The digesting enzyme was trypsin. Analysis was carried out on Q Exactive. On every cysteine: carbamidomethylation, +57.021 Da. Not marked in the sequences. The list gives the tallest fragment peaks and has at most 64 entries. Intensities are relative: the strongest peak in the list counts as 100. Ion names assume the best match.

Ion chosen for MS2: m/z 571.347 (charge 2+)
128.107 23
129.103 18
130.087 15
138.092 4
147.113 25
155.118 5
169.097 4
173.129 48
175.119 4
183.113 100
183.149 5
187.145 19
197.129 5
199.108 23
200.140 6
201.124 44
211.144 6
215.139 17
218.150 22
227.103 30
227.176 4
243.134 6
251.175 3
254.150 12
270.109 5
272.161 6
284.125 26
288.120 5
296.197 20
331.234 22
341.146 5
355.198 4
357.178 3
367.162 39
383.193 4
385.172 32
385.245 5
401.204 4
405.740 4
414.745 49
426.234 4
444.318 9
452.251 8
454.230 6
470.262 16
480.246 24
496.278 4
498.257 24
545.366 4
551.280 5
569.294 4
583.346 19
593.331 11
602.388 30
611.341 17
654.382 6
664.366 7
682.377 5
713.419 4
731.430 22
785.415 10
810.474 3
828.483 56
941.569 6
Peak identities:
147.113  y1 +K
218.150  y2 +A
331.234  y3 +L
444.318  y4 +I
545.366  y5 +T
602.388  y6 +G
731.430  y7 +E
828.483  y8 +P
414.745  y8^2+
941.569  y9 +L
201.124  b2 +VT
129.103  y1-H2O
130.087  y1-NH3
200.140  y2-H2O
713.419  y7-H2O
810.474  y8-H2O
405.740  y8-H2O^2+
183.113  b2-H2O
296.197  b3-H2O
173.129  a2
183.149  int(LP-CO)
187.145  int(TL-CO)
197.129  int(TL-H2O)
199.108  int(PE-CO)
211.144  int(LP)
215.139  int(TL)
227.103  int(PE)
227.176  int(IL)
254.150  int(GTI-H2O)
270.109  int(EGT-H2O)
272.161  int(GTI)
284.125  int(PEG)
288.120  int(EGT)
385.172  int(PEGT)
385.245  int(GTIL)
401.204  int(EGTI)
498.257  int(PEGTI)
611.341  int(PEGTIL)
Peptide: VTLPEGTILAK (prob. 0.99)
Modified residues: none
Molecular formula: C52H92N12O16
Monoisotopic mass: 1140.6754 Da
Share of listed intensity explained: 76%
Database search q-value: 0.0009
Peptide ends: one end was not made by the enzyme
Residues whose order the peaks leave open: V1-T2